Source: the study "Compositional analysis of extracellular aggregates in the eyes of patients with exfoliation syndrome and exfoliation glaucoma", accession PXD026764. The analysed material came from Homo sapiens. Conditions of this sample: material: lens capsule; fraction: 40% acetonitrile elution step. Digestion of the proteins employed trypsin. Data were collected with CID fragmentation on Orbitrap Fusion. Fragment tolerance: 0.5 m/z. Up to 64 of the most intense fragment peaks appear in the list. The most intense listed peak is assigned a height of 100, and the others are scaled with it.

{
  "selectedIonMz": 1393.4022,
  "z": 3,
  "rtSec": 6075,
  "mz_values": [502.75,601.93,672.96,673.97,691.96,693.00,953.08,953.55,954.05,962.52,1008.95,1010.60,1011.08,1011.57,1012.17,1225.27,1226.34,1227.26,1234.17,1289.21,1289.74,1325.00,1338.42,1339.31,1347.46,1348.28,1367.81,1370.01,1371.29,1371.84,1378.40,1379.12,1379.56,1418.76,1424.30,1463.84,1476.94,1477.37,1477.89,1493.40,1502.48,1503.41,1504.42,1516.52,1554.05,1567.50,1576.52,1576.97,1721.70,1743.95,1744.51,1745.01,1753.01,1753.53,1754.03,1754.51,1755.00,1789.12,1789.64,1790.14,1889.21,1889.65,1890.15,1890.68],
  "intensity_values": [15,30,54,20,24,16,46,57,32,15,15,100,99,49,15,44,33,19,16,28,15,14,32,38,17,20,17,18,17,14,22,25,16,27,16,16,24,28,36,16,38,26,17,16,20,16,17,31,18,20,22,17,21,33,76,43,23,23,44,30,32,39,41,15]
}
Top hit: [TMT6plex]-GDTVAPGAEGLLNLRPDDFVFYVGGYPSTFTPPPLLR (highly likely)
Mods: a TMT 6/10/11-plex tag on the N-terminus
Elemental formula: C192[13C]4H294N45[15N]O55
Calculated mass: 4177.1727 Da
Mass error: +2.9 ppm
Cleavages seen: 11 of 36
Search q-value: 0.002
Source protein: Laminin subunit alpha-5 (LAMA5, O15230)
Taxon: Homo sapiens
Marked peaks:
- b4, 601.93
- b5, 672.96
- b5 isotope, 673.97
- y6, 691.96
- b17^2, 953.55
- b18^2, 1010.60
- y11, 1225.27
- y11 isotope, 1226.34
- b22^2, 1289.21
- b23^2, 1338.42
- b13, 1424.30
- b26^2, 1477.37
- y14, 1502.48
- y14 isotope, 1503.41
- b27-H2O^2, 1516.52
- y28^2, 1576.52
- b31^2 or y32-H2O^2, 1743.95
- y32^2, 1753.53
- y33^2, 1789.12
- b34^2, 1889.65